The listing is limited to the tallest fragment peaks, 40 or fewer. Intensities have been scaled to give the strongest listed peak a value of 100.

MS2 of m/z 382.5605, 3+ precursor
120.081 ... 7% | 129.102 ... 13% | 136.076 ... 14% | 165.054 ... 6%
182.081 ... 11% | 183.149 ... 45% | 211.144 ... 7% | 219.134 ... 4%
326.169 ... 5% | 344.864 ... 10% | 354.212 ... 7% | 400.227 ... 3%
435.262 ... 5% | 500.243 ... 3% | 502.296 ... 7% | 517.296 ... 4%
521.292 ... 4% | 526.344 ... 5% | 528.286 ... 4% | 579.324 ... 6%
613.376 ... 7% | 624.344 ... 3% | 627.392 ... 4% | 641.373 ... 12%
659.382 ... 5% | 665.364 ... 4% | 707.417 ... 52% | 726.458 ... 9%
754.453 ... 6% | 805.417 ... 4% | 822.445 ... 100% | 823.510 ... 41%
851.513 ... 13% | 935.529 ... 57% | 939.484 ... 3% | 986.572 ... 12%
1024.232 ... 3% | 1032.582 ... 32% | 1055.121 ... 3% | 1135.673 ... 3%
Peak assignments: imm Y 136.076, y1 182.081, a2 183.149, b2 211.144, int. PID 326.169, y8+++ 344.864, y5++ 354.212, int. DKR 400.227, int. KRQL 526.344, int. DKRQ 528.286, y4 579.324, y5 707.417, y6-NH3 805.417, y6 822.445, a7 823.510, b7 851.513, y7 935.529, y8 1032.582
Peptide candidates:
1. LPIDKRQLY - 0.99
Calculated monoisotopic mass: 1144.6604 Da
Intensity explained: 77%
Bonds covered: 7 of 8
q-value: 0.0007
From protein: N-acetylglucosamine-6-sulfatase (GNS, P15586)
Observed mass: 1144.660 Da

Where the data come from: The peptides were measured without protease digestion. The measurements were made on Orbitrap Fusion Lumos.